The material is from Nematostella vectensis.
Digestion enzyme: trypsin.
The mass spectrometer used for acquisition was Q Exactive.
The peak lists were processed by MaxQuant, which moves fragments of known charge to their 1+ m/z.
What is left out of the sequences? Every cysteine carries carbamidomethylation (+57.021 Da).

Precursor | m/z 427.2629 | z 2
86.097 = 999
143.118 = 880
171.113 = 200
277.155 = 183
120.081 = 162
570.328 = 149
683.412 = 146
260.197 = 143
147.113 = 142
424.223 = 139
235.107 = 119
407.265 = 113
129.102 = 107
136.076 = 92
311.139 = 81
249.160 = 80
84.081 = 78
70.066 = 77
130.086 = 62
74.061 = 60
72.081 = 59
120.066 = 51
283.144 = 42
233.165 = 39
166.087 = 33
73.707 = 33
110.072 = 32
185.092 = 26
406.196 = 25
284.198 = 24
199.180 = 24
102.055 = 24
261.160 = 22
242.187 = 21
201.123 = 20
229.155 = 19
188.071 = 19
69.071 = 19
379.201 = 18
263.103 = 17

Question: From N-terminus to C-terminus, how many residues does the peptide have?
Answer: Number of residues: 7.

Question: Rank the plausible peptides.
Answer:
* GLLYFIK	near certain

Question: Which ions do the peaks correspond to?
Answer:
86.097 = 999 Imm-L/I
143.118 = 880 a2
171.113 = 200 b2
277.155 = 183 y4-NH3²⁺
120.081 = 162 Imm-F
570.328 = 149 y4
683.412 = 146 y5
260.197 = 143 y2
147.113 = 142 y1
424.223 = 139 internal-LYF
235.107 = 119 unknown
407.265 = 113 y3
129.102 = 107 y1-H2O
136.076 = 92 Imm-Y
311.139 = 81 internal-YF
249.160 = 80 unknown
84.081 = 78 Imm-K-NH3
70.066 = 77 unknown
130.086 = 62 y1-NH3
74.061 = 60 unknown
72.081 = 59 unknown
120.066 = 51 unknown
283.144 = 42 internal-YF-CO
233.165 = 39 internal-FI-CO
166.087 = 33 unknown
73.707 = 33 unknown
110.072 = 32 unknown
185.092 = 26 unknown
406.196 = 25 unknown
284.198 = 24 b3
199.180 = 24 unknown
102.055 = 24 unknown
261.160 = 22 internal-FI
242.187 = 21 y2-H2O
201.123 = 20 unknown
229.155 = 19 unknown
188.071 = 19 unknown
69.071 = 19 unknown
379.201 = 18 unknown
263.103 = 17 unknown

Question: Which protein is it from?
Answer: Glutamate dehydrogenase (NEMVEDRAFT_v1g169502, A7SE06), residues 215 to 221.